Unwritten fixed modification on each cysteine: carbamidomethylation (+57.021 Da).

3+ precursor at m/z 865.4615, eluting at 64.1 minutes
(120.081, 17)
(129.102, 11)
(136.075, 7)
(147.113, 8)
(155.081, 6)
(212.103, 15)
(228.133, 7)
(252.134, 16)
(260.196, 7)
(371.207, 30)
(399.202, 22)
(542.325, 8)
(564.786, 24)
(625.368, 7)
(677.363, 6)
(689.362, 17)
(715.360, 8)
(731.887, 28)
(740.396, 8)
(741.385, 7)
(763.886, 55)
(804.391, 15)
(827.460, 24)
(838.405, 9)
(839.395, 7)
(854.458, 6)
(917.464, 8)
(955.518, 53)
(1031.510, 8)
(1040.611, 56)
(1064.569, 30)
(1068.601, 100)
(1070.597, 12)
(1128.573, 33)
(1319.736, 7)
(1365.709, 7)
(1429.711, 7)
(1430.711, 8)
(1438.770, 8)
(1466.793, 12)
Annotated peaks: 1068.601 -> b9; 1040.611 -> a9; 763.886 -> y14++; 955.518 -> b8; 1128.573 -> y10; 1064.569 -> y10-CH4SO; 731.887 -> y14-CH4SO++; 827.460 -> b7; 564.786 -> y10++; 399.202 -> internal-PPGF; 689.362 -> y6; 120.081 -> immonium F; 252.134 -> internal-PPG; 212.103 -> internal-PN; 804.391 -> y7; 1466.793 -> b13; 129.102 -> y1-H2O; 542.325 -> y5; 1031.510 -> y9; 147.113 -> y1; 1430.711 -> y13 isotope; 715.360 -> y13++; 740.396 -> y7-CH4SO; 1429.711 -> y13; 228.133 -> internal-NI; 260.196 -> y2; 1319.736 -> b12; 625.368 -> y6-CH4SO; 1365.709 -> y13-CH4SO; 155.081 -> internal-PG
Sequence: LTVLREDQLPPGFPNIDM[+15.9949]GPQLK, probability 0.99
Mods: oxidation on M18
Elemental formula: C116H188N30O35S
Calculated mass: 2593.3574 Da
Intensity explained: 86%
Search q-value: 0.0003
Measured neutral mass: 2593.363 Da
Order taken from the database: L1-D7, P11-G12, N15-I16, G19-Q21

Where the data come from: The study covers Mus musculus and Rattus norvegicus. The protease here was trypsin.